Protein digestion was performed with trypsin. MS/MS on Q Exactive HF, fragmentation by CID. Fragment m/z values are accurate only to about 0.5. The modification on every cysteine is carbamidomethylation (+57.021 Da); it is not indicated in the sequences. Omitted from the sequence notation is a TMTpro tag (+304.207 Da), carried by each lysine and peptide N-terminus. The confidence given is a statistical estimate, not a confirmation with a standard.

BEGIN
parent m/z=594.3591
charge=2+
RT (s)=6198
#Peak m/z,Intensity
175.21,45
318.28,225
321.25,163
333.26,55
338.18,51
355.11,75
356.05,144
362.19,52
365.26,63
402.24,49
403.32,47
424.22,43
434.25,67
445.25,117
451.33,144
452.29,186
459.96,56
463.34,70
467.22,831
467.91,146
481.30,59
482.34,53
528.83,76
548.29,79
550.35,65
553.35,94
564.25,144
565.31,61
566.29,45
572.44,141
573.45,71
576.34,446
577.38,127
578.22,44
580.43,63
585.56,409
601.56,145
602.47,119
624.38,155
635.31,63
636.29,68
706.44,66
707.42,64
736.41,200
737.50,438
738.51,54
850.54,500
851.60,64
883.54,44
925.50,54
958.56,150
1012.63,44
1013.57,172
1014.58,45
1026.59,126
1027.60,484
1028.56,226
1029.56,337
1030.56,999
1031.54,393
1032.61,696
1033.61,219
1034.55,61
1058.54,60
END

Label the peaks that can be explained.
y1 +R	175.21
y2 +Y	338.18
y3 +L	451.33
y4 +I	564.25
y5 +A	635.31
y5^2+	318.28
y6 +T	736.41
b1 +F	452.29
b2 +T	553.35
b3 +A	624.38
b4 +I	737.50
b5 +L	850.54
b6 +Y	1013.57
y2-17	321.25
y3-17	434.25
a1	424.22
p-18^2+	585.56
y4 isotope	565.31
b4 isotope	738.51
b5 isotope	851.60
b6 isotope	1014.58

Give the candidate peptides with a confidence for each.
FTAILYR, probability 0.99

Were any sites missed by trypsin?
Zero missed sites.

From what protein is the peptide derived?
MAP7 domain-containing protein 3 (MAP7D3, Q8IWC1), residues 142 to 148.

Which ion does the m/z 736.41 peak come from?
The ion y6 gives the peak at m/z 736.41; it corresponds to the last 6 residues (TAILYR), charge 1+.